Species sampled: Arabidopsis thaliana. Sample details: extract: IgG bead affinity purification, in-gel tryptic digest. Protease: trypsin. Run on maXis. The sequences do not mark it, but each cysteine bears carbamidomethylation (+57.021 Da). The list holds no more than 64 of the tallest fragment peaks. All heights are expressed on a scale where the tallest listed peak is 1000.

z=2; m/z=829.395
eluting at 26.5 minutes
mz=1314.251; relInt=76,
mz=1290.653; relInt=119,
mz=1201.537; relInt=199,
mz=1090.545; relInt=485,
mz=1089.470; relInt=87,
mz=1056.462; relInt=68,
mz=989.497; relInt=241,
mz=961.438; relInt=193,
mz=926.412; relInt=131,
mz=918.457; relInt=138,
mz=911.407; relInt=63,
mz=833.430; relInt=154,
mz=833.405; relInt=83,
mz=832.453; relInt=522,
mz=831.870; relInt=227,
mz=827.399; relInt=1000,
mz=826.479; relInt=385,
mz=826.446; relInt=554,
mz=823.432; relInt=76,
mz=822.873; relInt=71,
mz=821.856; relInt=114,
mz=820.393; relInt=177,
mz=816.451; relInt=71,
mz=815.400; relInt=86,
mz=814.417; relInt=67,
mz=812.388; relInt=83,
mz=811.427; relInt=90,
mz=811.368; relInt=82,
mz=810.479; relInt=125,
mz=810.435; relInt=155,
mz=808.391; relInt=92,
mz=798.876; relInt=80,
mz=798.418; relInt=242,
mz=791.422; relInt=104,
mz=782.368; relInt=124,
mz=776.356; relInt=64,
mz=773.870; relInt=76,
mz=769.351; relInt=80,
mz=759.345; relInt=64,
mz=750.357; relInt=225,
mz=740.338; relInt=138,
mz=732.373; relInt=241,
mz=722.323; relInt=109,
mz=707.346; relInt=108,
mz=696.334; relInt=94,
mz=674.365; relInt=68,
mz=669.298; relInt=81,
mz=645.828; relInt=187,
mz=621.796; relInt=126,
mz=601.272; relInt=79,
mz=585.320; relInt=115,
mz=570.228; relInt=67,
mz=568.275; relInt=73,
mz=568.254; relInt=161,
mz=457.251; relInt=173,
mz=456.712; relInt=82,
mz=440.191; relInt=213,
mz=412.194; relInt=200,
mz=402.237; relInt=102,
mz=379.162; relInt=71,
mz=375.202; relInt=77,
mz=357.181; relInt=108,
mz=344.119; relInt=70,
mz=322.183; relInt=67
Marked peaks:
457.251  y4
585.320  y6
732.373  y7
918.457  y8
989.497  y9
1090.545  y10
750.357  y14 2+
440.191  b5
568.254  b6
669.298  b7
740.338  b8
926.412  b9
1201.537  b12
601.272  b12 2+
568.275  y6-NH3
722.323  b8-H2O
1056.462  b10-NH3
412.194  a5
820.393  p-H2O 2+
First choice: SASGHQTAWFGAPGQR
Est. probability: 0.99
PTMs: none
Calculated mass: 1656.7757 Da
Matched intensity: 33%
Observed mass: 1656.775 Da
Order not shown by the fragments: S1-A2, S3-H5, G11-A12, P13-R16